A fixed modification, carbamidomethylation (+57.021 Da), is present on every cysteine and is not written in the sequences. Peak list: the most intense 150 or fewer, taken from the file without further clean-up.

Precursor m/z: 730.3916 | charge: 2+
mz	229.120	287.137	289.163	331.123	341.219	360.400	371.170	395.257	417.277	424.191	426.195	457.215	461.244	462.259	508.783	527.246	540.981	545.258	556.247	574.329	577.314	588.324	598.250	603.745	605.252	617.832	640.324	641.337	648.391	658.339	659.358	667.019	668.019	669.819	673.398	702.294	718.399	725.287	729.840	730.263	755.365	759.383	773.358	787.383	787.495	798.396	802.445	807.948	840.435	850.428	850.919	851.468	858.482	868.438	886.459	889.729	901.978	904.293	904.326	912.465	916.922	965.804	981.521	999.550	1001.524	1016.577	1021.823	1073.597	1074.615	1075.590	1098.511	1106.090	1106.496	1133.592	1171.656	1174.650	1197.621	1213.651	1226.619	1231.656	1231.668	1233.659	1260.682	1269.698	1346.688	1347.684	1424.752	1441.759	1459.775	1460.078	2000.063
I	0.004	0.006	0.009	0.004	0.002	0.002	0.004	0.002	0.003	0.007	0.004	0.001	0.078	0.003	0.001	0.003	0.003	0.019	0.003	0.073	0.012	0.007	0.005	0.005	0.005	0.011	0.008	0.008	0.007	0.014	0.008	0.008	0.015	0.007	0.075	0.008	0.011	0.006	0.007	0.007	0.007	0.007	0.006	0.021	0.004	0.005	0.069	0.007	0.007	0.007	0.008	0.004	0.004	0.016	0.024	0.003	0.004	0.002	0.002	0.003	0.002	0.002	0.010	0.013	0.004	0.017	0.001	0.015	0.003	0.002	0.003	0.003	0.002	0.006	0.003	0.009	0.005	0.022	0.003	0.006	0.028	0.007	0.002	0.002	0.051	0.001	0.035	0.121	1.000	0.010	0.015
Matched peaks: 289.163 y2 | 461.244 y4 | 574.329 y5 | 673.398 y6 | 802.445 y7 | 1016.577 y8 | 508.783 y8²⁺ | 1073.597 y9 | 1174.650 y10 | 1231.668 y11 | 1346.688 y12 | 229.120 b2 | 658.339 b6 | 787.383 b7 | 886.459 b8 | 999.550 b9 | 1213.651 y11-H2O | 426.195 b5-H2O | 640.324 b6-H2O | 868.438 b8-H2O | 981.521 b9-H2O | 577.314 b11-H2O²⁺ | 759.383 a7 | 1459.775 precursor | 287.137 internal TAN | 331.123 internal DGTG | 1347.684 y12+i
Leading candidate: IDGTGK(+86.04)EVITANR
Probability correct: 0.90
Alternative assignments: none found
Modifications: hydroxyisobutyrylation on K6; Chemical formula: C61H106N18O23; Monoisotopic mass: 1458.7678 Da; Explained intensity: 76%; Bonds covered: 10 of 12; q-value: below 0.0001; Protein: Low-density lipoprotein receptor-related protein 2 (Lrp2, A2ARV4); Position in protein: 769-781; Protein's organism: Mus musculus; Observed mass: 1458.769 Da; Residues the ladder does not order: T10-A11, N12-R13

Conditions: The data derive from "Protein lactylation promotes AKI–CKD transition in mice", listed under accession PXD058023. Organism of origin: Mus musculus. Experimental condition: material: kidney. Cleavage enzyme: trypsin. The peptides were measured on timsTOF Pro. These are deconvoluted peaks, so an ion of higher charge, the precursor included, can appear at its 1+ m/z.